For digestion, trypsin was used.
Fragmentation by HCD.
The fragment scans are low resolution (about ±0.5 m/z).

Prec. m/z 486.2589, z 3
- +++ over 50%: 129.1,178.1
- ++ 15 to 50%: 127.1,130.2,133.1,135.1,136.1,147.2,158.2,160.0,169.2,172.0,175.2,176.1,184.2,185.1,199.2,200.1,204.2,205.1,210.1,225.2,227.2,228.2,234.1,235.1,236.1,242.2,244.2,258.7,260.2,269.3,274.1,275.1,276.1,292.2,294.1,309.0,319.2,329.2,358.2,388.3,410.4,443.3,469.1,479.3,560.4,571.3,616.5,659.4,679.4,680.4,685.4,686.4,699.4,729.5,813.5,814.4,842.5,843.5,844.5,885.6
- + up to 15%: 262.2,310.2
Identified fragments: none
Ranking: not identified
Measured neutral mass: 1455.755 Da